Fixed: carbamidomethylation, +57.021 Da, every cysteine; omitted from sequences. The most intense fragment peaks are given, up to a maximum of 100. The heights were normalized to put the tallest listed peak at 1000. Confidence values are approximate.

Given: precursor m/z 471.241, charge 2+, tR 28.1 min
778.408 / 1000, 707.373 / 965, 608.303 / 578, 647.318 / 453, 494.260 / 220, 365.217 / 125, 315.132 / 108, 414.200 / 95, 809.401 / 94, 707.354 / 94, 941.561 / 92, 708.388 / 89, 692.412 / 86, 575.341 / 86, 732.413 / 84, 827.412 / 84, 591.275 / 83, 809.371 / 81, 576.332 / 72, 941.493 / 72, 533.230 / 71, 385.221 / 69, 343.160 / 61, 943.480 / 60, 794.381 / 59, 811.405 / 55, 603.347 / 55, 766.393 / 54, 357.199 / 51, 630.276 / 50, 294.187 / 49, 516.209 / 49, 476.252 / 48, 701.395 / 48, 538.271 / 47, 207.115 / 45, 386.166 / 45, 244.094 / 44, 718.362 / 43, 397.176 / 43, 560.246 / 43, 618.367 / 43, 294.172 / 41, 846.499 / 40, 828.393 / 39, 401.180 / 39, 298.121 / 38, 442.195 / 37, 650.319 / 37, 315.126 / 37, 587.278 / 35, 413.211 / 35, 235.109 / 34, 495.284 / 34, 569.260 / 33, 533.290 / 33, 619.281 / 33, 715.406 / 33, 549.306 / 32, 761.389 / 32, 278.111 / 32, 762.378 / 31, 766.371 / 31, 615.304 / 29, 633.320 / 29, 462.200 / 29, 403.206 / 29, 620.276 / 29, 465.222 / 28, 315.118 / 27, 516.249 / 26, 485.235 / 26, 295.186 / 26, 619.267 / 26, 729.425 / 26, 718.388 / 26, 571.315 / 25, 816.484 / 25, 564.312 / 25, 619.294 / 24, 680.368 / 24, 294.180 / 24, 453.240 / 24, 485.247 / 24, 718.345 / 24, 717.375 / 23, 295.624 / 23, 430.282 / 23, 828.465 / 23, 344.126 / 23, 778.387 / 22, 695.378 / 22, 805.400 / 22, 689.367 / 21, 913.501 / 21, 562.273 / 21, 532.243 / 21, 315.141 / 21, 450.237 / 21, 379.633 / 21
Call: YAVNEAFK, 99%
Modified residues: none
Monoisotopic mass: 940.4654 Da
Bond coverage: 6 of 7
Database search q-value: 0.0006
From protein: L-glutamate gamma-semialdehyde dehydrogenase (pruA, A0A3M7LAH3)
Taxon: Chryseobacterium nematophagum
Neutral mass: 940.467 Da
Order not fixed by the main ion series: F7-K8
Annotation:
m/z 207.115: a2+
m/z 235.109: b2+
m/z 244.094: int NE
m/z 294.180: y2+
m/z 315.132: int NEA
m/z 343.160: int VNE
m/z 365.217: y3+
m/z 414.200: int AVNE
m/z 462.200: int NEAF
m/z 476.252: y4-H2O+
m/z 494.260: y4+
m/z 591.275: y5-NH3+
m/z 608.303: y5+
m/z 689.367: y6-H2O+
m/z 707.373: y6+
m/z 761.389: y7-NH3+
m/z 778.408: y7+

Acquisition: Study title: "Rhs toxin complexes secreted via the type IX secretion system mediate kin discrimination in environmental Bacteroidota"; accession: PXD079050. The sample under study is from Chryseobacterium nematophagum. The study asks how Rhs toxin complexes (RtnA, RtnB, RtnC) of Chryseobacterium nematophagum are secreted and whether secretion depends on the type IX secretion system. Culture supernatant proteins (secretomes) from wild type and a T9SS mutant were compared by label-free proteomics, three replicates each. Recorded for this sample: material: culture supernatant (secreted proteins); genotype: wild type; time: overnight culture; extract: TCA precipitation. The protein sample was treated with trypsin for digestion. Spectrometer: timsTOF HT.